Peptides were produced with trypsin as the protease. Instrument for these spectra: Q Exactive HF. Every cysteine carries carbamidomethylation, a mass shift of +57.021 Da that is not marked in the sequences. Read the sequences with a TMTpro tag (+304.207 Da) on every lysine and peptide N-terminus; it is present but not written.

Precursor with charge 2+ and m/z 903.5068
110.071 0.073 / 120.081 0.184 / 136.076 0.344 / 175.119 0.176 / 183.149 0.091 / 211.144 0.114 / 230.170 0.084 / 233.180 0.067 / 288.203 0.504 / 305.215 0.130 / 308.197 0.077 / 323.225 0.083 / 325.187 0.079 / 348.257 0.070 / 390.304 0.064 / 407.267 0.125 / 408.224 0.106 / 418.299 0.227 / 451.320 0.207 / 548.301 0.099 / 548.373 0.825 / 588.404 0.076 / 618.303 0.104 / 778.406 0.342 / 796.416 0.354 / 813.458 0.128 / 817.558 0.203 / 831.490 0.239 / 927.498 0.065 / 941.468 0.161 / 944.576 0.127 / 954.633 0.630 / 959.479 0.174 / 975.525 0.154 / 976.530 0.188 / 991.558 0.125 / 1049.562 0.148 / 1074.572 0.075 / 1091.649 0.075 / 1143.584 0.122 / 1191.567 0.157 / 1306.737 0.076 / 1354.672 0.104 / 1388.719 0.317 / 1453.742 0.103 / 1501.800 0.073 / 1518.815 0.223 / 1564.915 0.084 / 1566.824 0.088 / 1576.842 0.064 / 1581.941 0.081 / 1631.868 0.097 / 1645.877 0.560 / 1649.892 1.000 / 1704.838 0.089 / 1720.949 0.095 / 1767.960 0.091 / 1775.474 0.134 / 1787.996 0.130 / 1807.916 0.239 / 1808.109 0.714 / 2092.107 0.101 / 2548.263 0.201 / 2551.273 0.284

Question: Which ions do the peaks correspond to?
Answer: 175.119 y1 +R; 288.203 y2 +L; 975.525 y8; 1388.719 y12; 418.299 b1 +L; 588.404 b3 +GL; 831.490 b5 +QD; 944.576 b6 +L; 1091.649 b7 +F; 1306.737 b9 +QS; 1518.815 b11 +PD; 1501.800 b11-NH3; 390.304 a1; 120.081 imm F; 305.215 intact tag; 976.530 y8 13C

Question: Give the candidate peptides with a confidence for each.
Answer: LGLQDLFQSPDLR
Certainty: 99%

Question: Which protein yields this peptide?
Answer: Serpin family F member 2 (Serpinf2, A0A8I6AQI7), residues 424 to 436.